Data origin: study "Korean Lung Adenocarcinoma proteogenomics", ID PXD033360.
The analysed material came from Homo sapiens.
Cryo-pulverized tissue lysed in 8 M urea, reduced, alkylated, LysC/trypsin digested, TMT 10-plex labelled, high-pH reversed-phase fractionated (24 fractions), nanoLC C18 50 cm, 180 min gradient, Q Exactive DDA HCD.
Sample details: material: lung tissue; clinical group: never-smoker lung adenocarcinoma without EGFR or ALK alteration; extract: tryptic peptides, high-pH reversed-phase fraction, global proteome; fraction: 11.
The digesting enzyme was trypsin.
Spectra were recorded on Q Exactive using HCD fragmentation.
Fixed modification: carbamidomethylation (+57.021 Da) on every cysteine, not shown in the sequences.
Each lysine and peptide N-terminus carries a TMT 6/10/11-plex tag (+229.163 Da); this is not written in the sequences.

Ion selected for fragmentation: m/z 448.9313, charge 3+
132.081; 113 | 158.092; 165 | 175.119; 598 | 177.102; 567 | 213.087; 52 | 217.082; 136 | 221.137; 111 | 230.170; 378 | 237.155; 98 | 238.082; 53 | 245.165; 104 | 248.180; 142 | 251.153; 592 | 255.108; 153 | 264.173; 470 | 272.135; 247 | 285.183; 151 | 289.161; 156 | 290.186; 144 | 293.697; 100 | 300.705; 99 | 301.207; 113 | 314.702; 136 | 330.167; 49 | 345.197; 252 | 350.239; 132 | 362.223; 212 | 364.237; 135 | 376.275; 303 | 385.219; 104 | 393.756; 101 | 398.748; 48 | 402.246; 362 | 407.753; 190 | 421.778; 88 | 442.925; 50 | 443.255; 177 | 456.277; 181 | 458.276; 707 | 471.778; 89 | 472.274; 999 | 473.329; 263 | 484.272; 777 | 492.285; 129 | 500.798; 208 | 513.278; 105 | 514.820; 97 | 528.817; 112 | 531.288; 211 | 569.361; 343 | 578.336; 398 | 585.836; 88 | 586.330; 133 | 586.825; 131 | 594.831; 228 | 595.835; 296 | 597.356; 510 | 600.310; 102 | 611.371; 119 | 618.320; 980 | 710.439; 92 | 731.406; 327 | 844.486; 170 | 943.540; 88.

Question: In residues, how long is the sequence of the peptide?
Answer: Residues: 9.

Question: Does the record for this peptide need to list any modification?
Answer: No, there is none to report.

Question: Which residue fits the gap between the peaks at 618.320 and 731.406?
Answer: The spacing comes out at 113.086. That corresponds to leucine or isoleucine (L/I), residue mass 113.084.

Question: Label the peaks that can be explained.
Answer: y1 +R 175.119, y2 +N 289.161, y3 +I 402.246, y4 +E 531.288, y5 +S 618.320, y6 +I 731.406, y7 +I 844.486, y8(2+) +R 500.798, b1 +D 345.197, b2(2+) +R 251.153, b4(2+) +II 364.237, b5(2+) +S 407.753, b6 +E 943.540, b6(2+) 472.274, b7(2+) +I 528.817, b8(2+) +N 585.836, y1-NH3 158.092, y2-NH3 272.135, y3-NH3 385.219, y4-H2O 513.278, y5-H2O 600.310, y8-NH3(2+) 492.285, b2-NH3 484.272, b3-NH3 597.356, b4-NH3 710.439, b5-H2O(2+) 398.748, p-H2O(3+) 442.925, p-NH3(3+) 443.255, internal SE 217.082, internal ISE 330.167, tag ion 230.170

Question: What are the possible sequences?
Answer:
* DRIISEINR (99%)

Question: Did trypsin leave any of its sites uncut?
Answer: Missed cleavage count: 1; located after R2.

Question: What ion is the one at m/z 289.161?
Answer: m/z 289.161 is identified as y2, representing the last 2 residues (NR), charge 1+.

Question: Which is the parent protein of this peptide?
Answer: EMILIN-1 (EMILIN1, Q9Y6C2), residues 683 to 691.

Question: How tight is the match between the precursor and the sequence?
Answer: -0.2 ppm, based on a calculated m/z of 448.9314.